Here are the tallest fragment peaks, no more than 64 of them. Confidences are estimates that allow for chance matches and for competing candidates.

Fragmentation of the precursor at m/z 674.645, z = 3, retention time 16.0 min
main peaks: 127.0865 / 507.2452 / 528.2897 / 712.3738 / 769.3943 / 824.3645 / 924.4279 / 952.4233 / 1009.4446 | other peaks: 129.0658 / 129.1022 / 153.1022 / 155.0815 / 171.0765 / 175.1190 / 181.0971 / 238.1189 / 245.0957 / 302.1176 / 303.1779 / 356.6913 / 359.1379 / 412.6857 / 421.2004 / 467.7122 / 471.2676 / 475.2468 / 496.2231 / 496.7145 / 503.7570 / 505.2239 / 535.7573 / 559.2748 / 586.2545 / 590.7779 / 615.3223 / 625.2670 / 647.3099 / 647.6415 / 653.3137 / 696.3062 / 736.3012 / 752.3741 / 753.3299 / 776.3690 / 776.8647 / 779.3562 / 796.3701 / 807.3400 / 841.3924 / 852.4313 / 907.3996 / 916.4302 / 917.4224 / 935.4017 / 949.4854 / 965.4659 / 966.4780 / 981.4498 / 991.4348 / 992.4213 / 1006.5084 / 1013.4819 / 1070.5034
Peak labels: 769.3943 y9, 712.3738 y8, 1009.4446 b11, 952.4233 b10, 507.2452 y11++, 824.3645 b9, 127.0865 internal GP-CO, 924.4279 a10, 528.2897 y6, 796.3701 a9, 949.4854 y11-CH4SO, 1006.5084 y12-CH4SO, 155.0815 internal GP, 615.3223 y7, 916.4302 y10, 852.4313 y10-CH4SO, 535.7573 y12++, 471.2676 y5, 981.4498 a11, 992.4213 b11-NH3, 1070.5034 y12, 245.0957 internal PM[+15.9949], 496.7145 b11-NH3++, 753.3299 b8, 1013.4819 y11, 475.2468 y11-CH4SO++, 175.1190 y1, 653.3137 p-CH4SO+++, 736.3012 b8-NH3, 503.7570 y12-CH4SO++, 356.6913 y8++, 505.2239 b11++, 303.1779 y3, 935.4017 b10-NH3, 807.3400 b9-NH3, 302.1176 internal GPM[+15.9949], 696.3062 b7, 625.2670 b6, 496.2231 b5, 590.7779 y13-H2O++, 129.0658 internal AG, 359.1379 internal GPM[+15.9949]G, 991.4348 b11-H2O, 412.6857 b9++, 467.7122 b10-H2O++, 752.3741 y9-NH3
Proposed sequence: QGD[-18.0106]RGEAGAQGPM[+15.9949]GPSGPAGAR
Probability: 70%
Runners-up: QGDRGE[-18.0106]AGAQGPM[+15.9949]GPSGPAGAR (prob. 5%); QGD[-18.0106]RGEAGAQGP[+15.9949]MGPSGPAGAR (prob. 5%)
These differ only in where the modification sits.
Neutral mass: 2020.913 Da

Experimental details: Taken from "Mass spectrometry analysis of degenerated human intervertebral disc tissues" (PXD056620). Sample species: Homo sapiens. Recorded for this sample: material: intervertebral disc; clinical group: degenerative disc disease. Enzyme: trypsin. The peptide ions were fragmented by HCD; the mass spectrometer was Q Exactive HF.